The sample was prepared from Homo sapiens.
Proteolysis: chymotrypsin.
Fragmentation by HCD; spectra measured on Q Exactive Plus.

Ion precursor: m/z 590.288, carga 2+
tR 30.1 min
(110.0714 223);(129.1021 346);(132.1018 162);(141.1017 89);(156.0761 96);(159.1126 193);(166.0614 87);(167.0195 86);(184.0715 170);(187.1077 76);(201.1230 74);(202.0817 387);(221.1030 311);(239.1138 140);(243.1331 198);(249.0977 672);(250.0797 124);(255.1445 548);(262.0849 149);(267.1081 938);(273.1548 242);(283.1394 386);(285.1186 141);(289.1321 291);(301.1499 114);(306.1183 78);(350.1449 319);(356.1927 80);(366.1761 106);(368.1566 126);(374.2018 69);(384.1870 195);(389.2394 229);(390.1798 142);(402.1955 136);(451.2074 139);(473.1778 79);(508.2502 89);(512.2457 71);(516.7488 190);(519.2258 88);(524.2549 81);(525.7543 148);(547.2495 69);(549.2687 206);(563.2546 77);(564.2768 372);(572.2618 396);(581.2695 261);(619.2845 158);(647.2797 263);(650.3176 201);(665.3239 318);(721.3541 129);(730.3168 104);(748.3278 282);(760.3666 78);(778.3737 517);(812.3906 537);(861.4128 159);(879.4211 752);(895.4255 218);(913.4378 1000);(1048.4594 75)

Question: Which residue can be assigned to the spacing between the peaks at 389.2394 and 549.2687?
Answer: Here the gap is 160.0293, a match for cysteine (C) with carbamidomethylation with its residue mass of 160.0306.

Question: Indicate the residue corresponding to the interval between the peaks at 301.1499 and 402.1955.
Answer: The distance between the peaks is 101.0456, which fits the residue mass of threonine (T), 101.0477.

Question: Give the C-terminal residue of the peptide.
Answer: Leucine or isoleucine [L/I].

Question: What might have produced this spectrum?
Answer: GGSVTGATC[+57.0215]KEL
Probability correct: 99%
Alternatives: -

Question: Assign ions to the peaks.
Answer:
| m/z | ion |
|---|---|
| 132.10 | y1 |
| 184.07 | b3-H2O |
| 202.08 | b3 |
| 243.13 | y2-H2O |
| 273.15 | a4 |
| 283.14 | b4-H2O |
| 301.15 | b4 |
| 374.20 | a5 |
| 384.19 | b5-H2O |
| 389.24 | y3 |
| 390.18 | int(TC[+57.0215]K) |
| 402.20 | b5 |
| 451.21 | b10-H2O(2+) |
| 512.25 | b7-H2O |
| 519.23 | int(TC[+57.0215]KE) |
| 524.25 | y10-H2O(2+) |
| 549.27 | y4 |
| 650.32 | y5 |
| 721.35 | y6 |
| 760.37 | y7-H2O |
| 778.37 | y7 |
| 861.41 | y8-H2O |
| 879.42 | y8 |

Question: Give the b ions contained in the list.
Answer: b3, b4 and b5.

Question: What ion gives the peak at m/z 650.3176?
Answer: The peak at m/z 650.3176 belongs to y5, i.e. the last 5 residues (TCKEL), charge 1+.

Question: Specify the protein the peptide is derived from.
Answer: Triosephosphate isomerase (TPI1, P60174), residues 210 to 221.